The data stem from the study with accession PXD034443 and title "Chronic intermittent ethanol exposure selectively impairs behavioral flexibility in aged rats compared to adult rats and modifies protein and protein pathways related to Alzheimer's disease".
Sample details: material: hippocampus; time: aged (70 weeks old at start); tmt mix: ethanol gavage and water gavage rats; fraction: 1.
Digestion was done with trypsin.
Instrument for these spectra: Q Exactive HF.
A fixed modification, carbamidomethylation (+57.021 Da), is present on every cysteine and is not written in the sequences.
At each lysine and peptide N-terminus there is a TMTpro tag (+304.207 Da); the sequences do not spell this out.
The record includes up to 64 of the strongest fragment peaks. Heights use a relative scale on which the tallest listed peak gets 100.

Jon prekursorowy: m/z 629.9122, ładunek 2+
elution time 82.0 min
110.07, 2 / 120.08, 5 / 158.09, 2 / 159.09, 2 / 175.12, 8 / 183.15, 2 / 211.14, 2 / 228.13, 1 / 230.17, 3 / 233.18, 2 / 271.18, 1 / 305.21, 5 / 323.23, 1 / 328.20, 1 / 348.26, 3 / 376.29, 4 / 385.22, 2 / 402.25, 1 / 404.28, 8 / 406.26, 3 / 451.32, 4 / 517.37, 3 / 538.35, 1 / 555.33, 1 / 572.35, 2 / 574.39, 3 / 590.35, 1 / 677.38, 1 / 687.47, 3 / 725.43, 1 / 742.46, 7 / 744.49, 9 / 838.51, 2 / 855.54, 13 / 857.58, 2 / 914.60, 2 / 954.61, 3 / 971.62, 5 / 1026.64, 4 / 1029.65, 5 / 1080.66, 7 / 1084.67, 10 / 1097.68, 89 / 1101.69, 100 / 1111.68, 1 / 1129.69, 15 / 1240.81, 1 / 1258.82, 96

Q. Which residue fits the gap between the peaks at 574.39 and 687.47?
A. Taking the difference yields 113.08, in agreement with leucine or isoleucine (L/I), residue mass 113.08.

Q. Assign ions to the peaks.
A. 175.12 y1, 402.25 y4, 572.35 y6, 742.46 y8, 855.54 y9, 404.28 b1, 517.37 b2, 574.39 b3, 687.47 b4, 744.49 b5, 857.58 b6, 914.60 b7, 971.62 b8, 158.09 y1-NH3, 271.18 y2-NH3, 328.20 y3-NH3, 385.22 y4-NH3, 555.33 y6-NH3, 725.43 y8-NH3, 838.51 y9-NH3, 376.29 a1, 1258.82 parent, 305.21 whole tag

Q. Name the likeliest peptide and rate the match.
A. VLGLGLGGLR - 99%

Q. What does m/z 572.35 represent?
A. m/z 572.35: y6, the last 6 residues (GLGGLR), charge 1+.

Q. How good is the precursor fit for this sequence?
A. Theoretical m/z 629.9119; mass error +0.4 ppm.